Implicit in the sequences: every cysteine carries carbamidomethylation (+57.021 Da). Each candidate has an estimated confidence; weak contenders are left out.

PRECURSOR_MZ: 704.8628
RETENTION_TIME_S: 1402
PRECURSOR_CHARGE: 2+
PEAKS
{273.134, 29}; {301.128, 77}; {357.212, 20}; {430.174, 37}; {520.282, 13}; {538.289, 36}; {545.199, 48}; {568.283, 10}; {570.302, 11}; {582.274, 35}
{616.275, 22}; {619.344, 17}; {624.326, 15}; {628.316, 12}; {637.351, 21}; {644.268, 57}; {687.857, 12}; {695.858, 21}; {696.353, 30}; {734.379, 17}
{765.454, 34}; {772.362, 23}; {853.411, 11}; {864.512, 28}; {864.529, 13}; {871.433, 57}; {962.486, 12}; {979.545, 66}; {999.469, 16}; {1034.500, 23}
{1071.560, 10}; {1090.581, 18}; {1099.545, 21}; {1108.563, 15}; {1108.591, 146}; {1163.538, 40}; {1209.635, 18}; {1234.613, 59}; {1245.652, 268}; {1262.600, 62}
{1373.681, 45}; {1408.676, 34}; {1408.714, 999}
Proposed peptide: YHEDVKVYEVK
Assignment confidence: confident
Mods: none | Chemical formula: C65H97N15O20 | Mass error: +5.4 ppm | Share of listed intensity explained: 90% | Cleavages seen: 10 of 10 | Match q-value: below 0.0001 | Residues the ladder does not order: none
Fragment ions:
a2 273.13
b2 301.13
y3-H2O 357.21
b3 430.17
y4-H2O 520.28
y4 538.29
b4 545.20
b9++ 582.27
a5 616.28
y5-H2O 619.34
y5 637.35
b5 644.27
p-H2O++ 695.86
p-NH3++ 696.35
y6 765.45
b6 772.36
b7-H2O 853.41
y7 864.51
b7 871.43
y8 979.55
b8 1034.50
y9-H2O 1090.58
y9 1108.59
b9 1163.54
a10 1234.61
y10 1245.65
b10 1262.60
p 1408.71

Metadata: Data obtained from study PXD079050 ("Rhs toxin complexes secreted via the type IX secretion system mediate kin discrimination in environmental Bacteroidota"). The sample was obtained from Chryseobacterium nematophagum. Sample details: material: culture supernatant (secreted proteins); time: overnight culture; extract: TCA precipitation. Digest: trypsin. Source instrument: timsTOF HT.